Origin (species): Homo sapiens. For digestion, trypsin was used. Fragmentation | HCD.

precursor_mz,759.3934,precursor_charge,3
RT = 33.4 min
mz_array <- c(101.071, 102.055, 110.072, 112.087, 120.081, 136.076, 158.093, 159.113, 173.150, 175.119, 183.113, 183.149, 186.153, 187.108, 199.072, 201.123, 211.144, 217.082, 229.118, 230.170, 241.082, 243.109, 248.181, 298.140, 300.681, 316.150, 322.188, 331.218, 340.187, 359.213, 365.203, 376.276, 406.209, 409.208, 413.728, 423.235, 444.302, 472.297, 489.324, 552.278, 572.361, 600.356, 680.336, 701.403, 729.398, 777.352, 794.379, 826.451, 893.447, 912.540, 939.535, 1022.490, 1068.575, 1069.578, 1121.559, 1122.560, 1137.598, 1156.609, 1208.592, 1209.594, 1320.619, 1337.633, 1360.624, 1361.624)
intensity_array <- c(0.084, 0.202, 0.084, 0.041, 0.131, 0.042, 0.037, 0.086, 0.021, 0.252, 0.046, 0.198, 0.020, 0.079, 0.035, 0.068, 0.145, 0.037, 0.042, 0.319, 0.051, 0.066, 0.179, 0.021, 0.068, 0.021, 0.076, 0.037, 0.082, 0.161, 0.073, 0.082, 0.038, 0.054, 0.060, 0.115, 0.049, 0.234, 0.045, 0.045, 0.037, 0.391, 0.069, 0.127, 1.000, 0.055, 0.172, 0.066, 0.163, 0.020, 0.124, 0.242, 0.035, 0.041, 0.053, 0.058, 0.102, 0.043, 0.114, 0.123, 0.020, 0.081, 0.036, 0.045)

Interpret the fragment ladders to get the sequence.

The precursor at m/z 759.3934, charge 3+, has a neutral mass of 2275.158 Da.

y ions: C-terminus first, starting mass water plus a proton (19.018):
y1 175.119: +156.101 = R
y2 322.188: +147.069 = F
y3 423.235: +101.047 = T
y4 552.278: +129.043 = E
y5 680.336: +128.058 = Q
y6 794.379: +114.043 = N
y7 893.447: +99.068 = V
y8 1022.490: +129.043 = E
y9 1121.559: +99.069 = V
y10 1208.592: +87.033 = S
y11 1337.633: +129.041 = E
End of the y ladder to MH+: 938.53 = a gap of unknown composition

b series from the N-terminal end, starting value H+ (1.007):
b1 359.213: +358.206 = E with the terminal +229.16
b2 472.297: +113.084 = L/I
b3 600.356: +128.059 = Q
b4 729.398: +129.042 = E
b5 826.451: +97.053 = P
b6 939.535: +113.084 = L/I
b7 1068.575: +129.040 = E

The matching sequence is (+229.16)-EIQEPLESVEVNQETFR, which has a calculated mass of 2275.153 Da. The steps do not tell L from I, so the letters chosen there are not shown by the ladders.

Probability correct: 99%
Annotated peaks: 101.07 -> Q immonium, 102.06 -> E immonium, 112.09 -> R-NH3 immonium, 120.08 -> F immonium, 158.09 -> y(1)-NH3, 159.11 -> int SV-CO, 175.12 -> y(1), 183.15 -> int PL-CO, 187.11 -> int SV, 199.07 -> int ES-H2O, 201.12 -> int VE-CO, 211.14 -> int PL, 217.08 -> int ES, 229.12 -> int VE, 230.17 -> intact tag, 243.11 -> int NQ, 298.14 -> int ESV-H2O, 316.15 -> int ESV, 322.19 -> y(2), 331.22 -> a(1), 340.19 -> int EPL, 359.21 -> b(1), 406.21 -> y(3)-NH3, 423.24 -> y(3), 444.30 -> a(2), 472.30 -> b(2), 552.28 -> y(4), 572.36 -> a(3), 600.36 -> b(3), 680.34 -> y(5), 701.40 -> a(4), 729.40 -> b(4), 777.35 -> y(6)-NH3, 794.38 -> y(6), 826.45 -> b(5), 893.45 -> y(7), 939.54 -> b(6), 1022.49 -> y(8), 1068.58 -> b(7), 1069.58 -> b(7) M+1, 1121.56 -> y(9), 1122.56 -> y(9) M+1, 1137.60 -> b(8)-H2O, 1208.59 -> y(10), 1209.59 -> y(10) M+1, 1337.63 -> y(11)